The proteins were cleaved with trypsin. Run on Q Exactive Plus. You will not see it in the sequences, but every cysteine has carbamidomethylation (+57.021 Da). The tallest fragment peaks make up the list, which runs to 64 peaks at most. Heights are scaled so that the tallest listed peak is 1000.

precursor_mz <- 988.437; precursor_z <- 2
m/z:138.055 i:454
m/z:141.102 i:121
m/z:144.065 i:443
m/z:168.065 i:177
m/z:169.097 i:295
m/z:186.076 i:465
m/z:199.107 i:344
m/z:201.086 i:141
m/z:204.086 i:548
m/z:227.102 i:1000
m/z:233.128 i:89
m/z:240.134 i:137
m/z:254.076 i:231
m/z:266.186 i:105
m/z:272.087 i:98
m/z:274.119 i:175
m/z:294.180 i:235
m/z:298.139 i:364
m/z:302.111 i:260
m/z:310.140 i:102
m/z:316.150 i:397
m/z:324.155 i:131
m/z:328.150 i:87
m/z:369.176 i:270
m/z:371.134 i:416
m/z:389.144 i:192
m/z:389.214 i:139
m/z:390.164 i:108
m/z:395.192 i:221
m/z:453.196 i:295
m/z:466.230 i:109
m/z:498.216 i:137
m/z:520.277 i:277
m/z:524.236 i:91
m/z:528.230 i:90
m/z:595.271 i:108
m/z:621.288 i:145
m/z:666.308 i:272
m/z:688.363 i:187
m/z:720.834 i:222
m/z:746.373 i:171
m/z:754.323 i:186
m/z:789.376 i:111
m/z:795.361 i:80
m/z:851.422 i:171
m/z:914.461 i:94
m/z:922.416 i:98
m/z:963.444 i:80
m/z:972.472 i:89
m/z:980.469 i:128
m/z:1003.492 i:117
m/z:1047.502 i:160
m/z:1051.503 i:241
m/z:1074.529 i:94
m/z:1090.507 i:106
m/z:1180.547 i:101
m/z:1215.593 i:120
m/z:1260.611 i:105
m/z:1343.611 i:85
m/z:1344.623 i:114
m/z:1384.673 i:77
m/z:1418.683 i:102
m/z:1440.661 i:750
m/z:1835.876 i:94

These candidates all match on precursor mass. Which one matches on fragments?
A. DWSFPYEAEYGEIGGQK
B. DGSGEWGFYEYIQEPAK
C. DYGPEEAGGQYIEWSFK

A
Counting the matched b and y ions gives 11 for A, 1 for B and 2 for C.

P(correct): 0.99
Ions assigned:
  1440.661 y(13)
  371.134 b(3)-H2O
  302.111 b(2)
  1051.503 y(10)
  720.834 y(13)++
  389.144 b(3)
  688.363 y(7)
  274.119 a(2)
  851.422 y(8)
  389.214 y(4)
  980.469 y(9)
  1344.623 y(12) iso1
  390.164 PYE internal
  1180.547 y(11)
  922.416 y(16)-NH3++
  1343.611 y(12)
  963.444 y(9)-NH3